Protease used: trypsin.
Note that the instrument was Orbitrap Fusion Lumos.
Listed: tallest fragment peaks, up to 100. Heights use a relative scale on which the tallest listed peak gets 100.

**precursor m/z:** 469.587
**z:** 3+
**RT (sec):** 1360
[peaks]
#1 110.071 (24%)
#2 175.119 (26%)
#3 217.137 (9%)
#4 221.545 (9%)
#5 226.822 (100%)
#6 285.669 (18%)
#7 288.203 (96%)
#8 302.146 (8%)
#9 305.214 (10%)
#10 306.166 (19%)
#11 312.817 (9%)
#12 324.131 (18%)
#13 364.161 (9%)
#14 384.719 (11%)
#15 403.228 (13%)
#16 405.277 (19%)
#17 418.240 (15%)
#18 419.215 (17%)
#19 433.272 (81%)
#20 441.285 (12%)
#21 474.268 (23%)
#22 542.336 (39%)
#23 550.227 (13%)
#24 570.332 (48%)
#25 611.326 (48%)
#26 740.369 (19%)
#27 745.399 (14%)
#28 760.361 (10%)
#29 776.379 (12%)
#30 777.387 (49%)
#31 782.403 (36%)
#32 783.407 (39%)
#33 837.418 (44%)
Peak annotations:
mz,ion
175.119,y1
288.203,y2
403.228,y3
474.268,y4
611.326,y5
306.166,y5^2
740.369,y6
837.418,y7
419.215,y7^2
433.272,b1
570.332,b2
285.669,b2^2
405.277,a1
542.336,a2
324.131,internal HAD
364.161,internal HPE
550.227,internal PEHAD
110.071,immonium H
305.214,whole tag
Top candidate: (tmtpro)-QHPEHADLR [very high]
Modifications: a TMTpro tag on the N-terminus
Theoretical neutral mass: 1405.7387 Da
Intensity explained: 64%
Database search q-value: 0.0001
Residues the ladder does not order: none